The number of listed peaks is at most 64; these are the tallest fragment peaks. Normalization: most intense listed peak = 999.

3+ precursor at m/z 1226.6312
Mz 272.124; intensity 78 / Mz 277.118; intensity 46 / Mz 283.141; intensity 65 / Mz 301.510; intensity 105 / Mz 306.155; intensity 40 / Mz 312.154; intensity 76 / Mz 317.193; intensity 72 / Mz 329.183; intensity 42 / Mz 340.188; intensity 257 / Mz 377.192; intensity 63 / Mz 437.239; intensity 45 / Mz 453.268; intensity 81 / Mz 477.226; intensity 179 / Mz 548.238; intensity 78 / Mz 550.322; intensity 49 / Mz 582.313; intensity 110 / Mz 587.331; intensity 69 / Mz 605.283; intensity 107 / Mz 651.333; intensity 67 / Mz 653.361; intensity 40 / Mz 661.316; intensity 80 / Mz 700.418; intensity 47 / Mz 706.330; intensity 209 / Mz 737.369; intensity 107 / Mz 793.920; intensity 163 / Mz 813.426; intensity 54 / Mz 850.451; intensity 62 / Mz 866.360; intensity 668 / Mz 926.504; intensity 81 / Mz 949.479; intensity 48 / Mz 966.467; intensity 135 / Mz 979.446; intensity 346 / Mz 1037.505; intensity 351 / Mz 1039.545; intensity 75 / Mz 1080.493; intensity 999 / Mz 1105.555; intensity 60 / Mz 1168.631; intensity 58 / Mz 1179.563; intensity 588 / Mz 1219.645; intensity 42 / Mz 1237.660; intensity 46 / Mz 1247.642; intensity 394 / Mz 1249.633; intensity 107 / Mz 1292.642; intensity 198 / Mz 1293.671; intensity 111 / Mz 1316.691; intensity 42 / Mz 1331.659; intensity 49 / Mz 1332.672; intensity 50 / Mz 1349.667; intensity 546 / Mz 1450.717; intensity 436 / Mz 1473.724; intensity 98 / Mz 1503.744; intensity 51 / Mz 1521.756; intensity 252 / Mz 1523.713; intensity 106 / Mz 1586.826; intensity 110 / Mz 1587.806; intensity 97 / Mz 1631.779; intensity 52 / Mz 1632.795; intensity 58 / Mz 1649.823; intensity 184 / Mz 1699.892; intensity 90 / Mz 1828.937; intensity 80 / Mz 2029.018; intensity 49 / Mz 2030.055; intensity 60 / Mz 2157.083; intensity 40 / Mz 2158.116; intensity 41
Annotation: 272.124 b3 | 277.118 EF internal | 306.155 PHA internal | 317.193 y3 | 329.183 SIQ internal | 340.188 ELP internal | 377.192 PHAA internal | 437.239 PLPE internal | 453.268 LPEL internal | 477.226 y4 | 548.238 b5 | 550.322 PLPEL internal | 582.313 PELIE internal | 587.331 PHAAPL internal | 605.283 y5 | 661.316 b6 | 706.330 y6 | 737.369 b14(2+) | 793.920 b15(2+) | 850.451 b16(2+) | 866.360 y7 | 949.479 b18-H2O(2+) | 966.467 b9 | 979.446 y8 | 1037.505 b10 | 1080.493 y9 | 1179.563 y10 | 1219.645 a12 | 1247.642 b12 | 1292.642 y11 | 1331.659 y12-H2O | 1332.672 y12-H2O 13C | 1349.667 y12 | 1450.717 y13 | 1473.724 b14 | 1503.744 y14-H2O | 1521.756 y14 | 1586.826 b15 | 1631.779 y15-H2O | 1632.795 y15-NH3 | 1649.823 y15 | 1699.892 b16 | 1828.937 b17
Potential peptides:
#1 AAEFELPHAAPLPELIESIQATGLVTLC[+57.0215]TQC[+57.0215]AAR (prob. 99%)
PTMs: carbamidomethylation on C28 and carbamidomethylation on C31
Precursor error: +3.4 ppm
Share of listed intensity explained: 84%
Observed mass: 3676.872 Da
Order not fixed by the main ion series: A1-E3, F4-E5, P7-A9, P11-L12, P13-E14, S18-I19, A32-R34

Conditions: Material from Streptomyces peucetius subsp. caesius was analysed. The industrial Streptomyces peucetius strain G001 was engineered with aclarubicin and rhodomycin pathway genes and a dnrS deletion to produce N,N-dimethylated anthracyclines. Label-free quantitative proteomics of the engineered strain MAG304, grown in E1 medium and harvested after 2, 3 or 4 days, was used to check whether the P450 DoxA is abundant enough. Digestion: trypsin. Instrument = Q Exactive HF; fragmentation = HCD.